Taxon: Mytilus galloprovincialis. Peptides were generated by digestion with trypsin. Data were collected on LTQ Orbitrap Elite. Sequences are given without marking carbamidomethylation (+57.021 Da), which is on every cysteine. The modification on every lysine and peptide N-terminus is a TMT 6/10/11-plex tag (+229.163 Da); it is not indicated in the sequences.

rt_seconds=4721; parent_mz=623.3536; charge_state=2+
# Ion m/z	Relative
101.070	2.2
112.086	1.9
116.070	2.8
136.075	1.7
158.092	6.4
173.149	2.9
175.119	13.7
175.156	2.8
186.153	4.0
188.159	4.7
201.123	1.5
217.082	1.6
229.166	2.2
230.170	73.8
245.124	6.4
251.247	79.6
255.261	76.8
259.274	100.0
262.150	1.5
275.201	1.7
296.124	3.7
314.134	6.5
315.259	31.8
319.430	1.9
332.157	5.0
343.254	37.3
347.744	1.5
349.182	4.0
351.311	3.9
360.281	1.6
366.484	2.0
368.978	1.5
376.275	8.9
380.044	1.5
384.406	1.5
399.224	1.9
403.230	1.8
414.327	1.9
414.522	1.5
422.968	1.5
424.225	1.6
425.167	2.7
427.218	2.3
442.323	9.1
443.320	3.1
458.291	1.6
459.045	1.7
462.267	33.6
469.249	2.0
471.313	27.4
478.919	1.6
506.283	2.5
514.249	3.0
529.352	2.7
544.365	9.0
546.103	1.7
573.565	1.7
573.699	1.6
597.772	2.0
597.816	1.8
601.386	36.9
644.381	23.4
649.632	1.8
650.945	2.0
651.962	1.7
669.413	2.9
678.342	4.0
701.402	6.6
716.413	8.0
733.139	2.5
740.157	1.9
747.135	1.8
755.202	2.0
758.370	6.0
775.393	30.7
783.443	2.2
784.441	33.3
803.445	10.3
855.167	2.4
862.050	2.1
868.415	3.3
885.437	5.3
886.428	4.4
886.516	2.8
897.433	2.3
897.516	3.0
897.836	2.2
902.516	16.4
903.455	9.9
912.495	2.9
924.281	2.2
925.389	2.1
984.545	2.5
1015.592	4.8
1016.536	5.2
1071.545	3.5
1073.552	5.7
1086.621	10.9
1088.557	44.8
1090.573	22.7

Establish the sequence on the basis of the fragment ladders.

For the precursor at m/z 623.3536 in charge state 2+, the neutral mass is 1244.693 Da.

y ladder as read from the C-terminus, with water plus a proton (19.018) as the base:
y1 175.119: +156.101 = R
y2 262.150: +87.031 = S
y3 349.182: +87.032 = S
y4 462.267: +113.085 = L/I
y6 678.342: +216.075 = a gap (could be D + T, or E + S, in either order)
y7 775.393: +97.051 = P
y8 903.455: +128.062 = Q
From: last y ion; to: whole peptide (MH+); difference: 342.24 = L/I with the terminal +229.16

b series (read from the N-terminus; start 1.007, a proton):
b1 343.254: +342.247 = L/I with the terminal +229.16
b2 471.313: +128.059 = Q
b4 669.413: +198.100 = a gap (could be P + T, in either order)
b5 784.441: +115.028 = D
b6 897.516: +113.075 = L/I
From the end of the b ladder to the whole peptide (MH+, less water): 330.17 = a stretch that the mass alone does not identify

Given the precursor mass, the b ion at 669.413 and the y ion at 678.342 break bonds that are 101.05 apart: T

The matching sequence is LQPTDISSR, which has a calculated mass of 1244.693 Da. These steps cannot tell L from I.

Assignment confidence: 0.99
Fragment matches: 101.070 -> immonium Q | 112.086 -> immonium R-17 | 158.092 -> y1-17 | 175.119 -> y1 | 230.170 -> intact tag | 245.124 -> y2-17 | 262.150 -> y2 | 296.124 -> internal PTD-18 | 314.134 -> internal PTD | 315.259 -> a1 | 332.157 -> y3-17 | 343.254 -> b1 | 349.182 -> y3 | 427.218 -> internal PTDI | 443.320 -> a2 | 462.267 -> y4 | 471.313 -> b2 | 514.249 -> internal PTDIS | 669.413 -> b4 | 678.342 -> y6 | 758.370 -> y7-17 | 775.393 -> y7 | 784.441 -> b5 | 885.437 -> y8-18 | 886.428 -> y8-17 | 897.516 -> b6 | 903.455 -> y8